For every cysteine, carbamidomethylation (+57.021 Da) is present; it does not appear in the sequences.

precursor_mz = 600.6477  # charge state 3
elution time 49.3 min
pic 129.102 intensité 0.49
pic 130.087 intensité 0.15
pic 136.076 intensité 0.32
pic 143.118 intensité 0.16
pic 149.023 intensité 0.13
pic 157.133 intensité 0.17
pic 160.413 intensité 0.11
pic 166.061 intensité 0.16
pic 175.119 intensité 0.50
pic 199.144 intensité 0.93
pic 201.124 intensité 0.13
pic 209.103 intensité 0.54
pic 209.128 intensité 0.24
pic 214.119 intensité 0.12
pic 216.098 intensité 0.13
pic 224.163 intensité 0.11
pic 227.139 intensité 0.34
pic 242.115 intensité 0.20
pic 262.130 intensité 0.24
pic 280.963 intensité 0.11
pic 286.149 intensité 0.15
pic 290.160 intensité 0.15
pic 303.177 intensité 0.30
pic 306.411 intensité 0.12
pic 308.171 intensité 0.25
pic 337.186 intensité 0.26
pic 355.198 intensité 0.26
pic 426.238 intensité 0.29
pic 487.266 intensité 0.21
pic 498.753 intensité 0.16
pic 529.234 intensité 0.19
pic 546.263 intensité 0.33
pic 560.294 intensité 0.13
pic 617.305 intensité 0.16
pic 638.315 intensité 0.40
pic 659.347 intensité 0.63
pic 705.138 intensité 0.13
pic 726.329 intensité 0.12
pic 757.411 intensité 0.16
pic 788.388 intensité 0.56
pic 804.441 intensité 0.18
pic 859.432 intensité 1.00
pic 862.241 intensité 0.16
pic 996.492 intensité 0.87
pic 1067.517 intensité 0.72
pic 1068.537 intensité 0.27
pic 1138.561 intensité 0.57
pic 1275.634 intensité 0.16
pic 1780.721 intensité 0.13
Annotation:
175.12  y(1) +R
303.18  y(3) +AG
546.26  y(5) +NE
659.35  y(6) +I
788.39  y(7) +E
859.43  y(8) +A
996.49  y(9) +H
498.75  y(9)^2
1067.52  y(10) +A
1138.56  y(11) +A
1275.63  y(12) +H
638.32  y(12)^2
227.14  b(2) +[+26.0157]-IS
355.20  b(3) +Q
426.24  b(4) +A
804.44  b(8)
286.15  y(3)-NH3
529.23  y(5)-NH3
209.13  b(2)-H2O
337.19  b(3)-H2O
199.14  a(2)
209.10  int(HA)
216.10  int(SQ)
308.17  int(AVH)
Peptide: [+26.0157]-ISQAVHAAHAEINEAGR - 0.90
Modifications: an acetaldehyde adduct on the N-terminus
Error: +7.7 ppm
Explained intensity: 70%
Source protein: Ovalbumin (SERPINB14, P01012)
Protein positions: 324-340
Species: Gallus gallus
Neutral mass: 1798.921 Da
Order not shown by the fragments: I1-S2, N13-E14, A15-G16

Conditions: The sample was sourced from Homo sapiens. Pull-down with biotinylated dsDNA oligonucleotide baits; tryptic peptides on Acclaim PepMap RSLC C18 nano column, 125 min gradient, Q Exactive Plus data-dependent top-15 acquisition. The sample: treatment: bait: dsDNA with 8-oxo-riboG. Digestion protease: trypsin. The peptide ions were fragmented by HCD.